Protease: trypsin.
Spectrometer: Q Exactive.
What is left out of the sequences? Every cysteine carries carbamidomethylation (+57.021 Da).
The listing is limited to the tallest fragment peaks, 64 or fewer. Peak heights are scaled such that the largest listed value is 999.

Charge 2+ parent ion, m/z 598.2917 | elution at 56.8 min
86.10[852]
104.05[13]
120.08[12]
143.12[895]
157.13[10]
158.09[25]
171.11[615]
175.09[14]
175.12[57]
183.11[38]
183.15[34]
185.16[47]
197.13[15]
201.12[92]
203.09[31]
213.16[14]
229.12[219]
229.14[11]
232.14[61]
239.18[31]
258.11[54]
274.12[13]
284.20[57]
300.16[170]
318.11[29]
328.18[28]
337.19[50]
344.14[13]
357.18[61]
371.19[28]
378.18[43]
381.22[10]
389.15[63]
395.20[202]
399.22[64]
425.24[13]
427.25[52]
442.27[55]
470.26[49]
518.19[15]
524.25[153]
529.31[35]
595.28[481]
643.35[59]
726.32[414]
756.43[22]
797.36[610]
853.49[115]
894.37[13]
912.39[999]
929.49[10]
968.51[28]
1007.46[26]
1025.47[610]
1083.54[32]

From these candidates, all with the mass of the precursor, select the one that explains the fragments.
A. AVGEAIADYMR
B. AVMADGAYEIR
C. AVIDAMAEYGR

Answer: C, AVIDAMAEYGR. Matched b and y ions stand at 4 for A, 3 for B and 13 for C.

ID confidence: 99%
Peak annotations: imm. L/I 86.10, imm. M 104.05, a2 143.12, y1-NH3 158.09, b2 171.11, internal AM-CO 175.09, y1 175.12, internal VI-CO 185.16, internal ID-CO 201.12, internal AM 203.09, internal VI 213.16, internal ID 229.12, y2 232.14, internal AMA 274.12, b3 284.20, internal IDA 300.16, internal DAM 318.11, internal VID 328.18, y3-NH3 378.18, b4-H2O 381.22, internal DAMA 389.15, y3 395.20, b4 399.22, b5 470.26, y4 524.25, y5 595.28, y6 726.32, y7 797.36, y8-H2O 894.37, y8 912.39, y9-H2O 1007.46, y9 1025.47